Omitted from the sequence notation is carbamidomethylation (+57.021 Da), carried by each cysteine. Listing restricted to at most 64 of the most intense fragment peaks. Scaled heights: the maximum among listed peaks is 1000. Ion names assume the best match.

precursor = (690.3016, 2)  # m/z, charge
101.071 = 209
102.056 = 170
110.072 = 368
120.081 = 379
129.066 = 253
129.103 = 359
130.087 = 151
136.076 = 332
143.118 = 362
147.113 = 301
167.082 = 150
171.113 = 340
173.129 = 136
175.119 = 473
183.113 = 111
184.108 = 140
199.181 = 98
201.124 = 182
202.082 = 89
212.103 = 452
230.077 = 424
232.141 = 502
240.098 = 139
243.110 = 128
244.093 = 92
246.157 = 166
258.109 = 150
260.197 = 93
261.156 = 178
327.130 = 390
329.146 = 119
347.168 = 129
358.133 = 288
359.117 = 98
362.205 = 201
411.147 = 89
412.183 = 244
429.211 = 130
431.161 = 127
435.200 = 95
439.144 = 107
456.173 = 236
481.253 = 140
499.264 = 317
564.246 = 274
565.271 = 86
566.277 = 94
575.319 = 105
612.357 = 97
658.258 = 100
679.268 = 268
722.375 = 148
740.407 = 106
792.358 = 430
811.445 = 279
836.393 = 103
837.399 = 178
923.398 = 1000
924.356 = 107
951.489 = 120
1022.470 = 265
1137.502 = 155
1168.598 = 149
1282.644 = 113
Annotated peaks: y1 +R = 175.119; y3 +ME = 435.200; y4 +E = 564.246; y5 +D = 679.268; y6 +L = 792.358; y7 +M = 923.398; y8 +V = 1022.470; y9 +D = 1137.502; b2 +GA = 129.066; b3 +N = 243.110; b4 +D = 358.133; a2 = 101.071; internal NDV = 329.146; imm. E = 102.056
Candidates:
1. GANDVMLDEMER, 99%
Precursor error: +2.1 ppm; Matched intensity: 30%; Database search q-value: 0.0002; Protein: T-complex protein 1 subunit alpha (cct-1, P41988); Location: 382-393; Taxon: Caenorhabditis elegans; Neutral mass: 1378.589 Da; Order not fixed by the main ion series: G1-A2, M10-E11

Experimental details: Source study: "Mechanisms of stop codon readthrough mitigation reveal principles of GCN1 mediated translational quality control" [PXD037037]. Organisms in this study: Caenorhabditis elegans and Homo sapiens. Protein digestion was performed with trypsin. MS/MS on Q Exactive HF, fragmentation by HCD.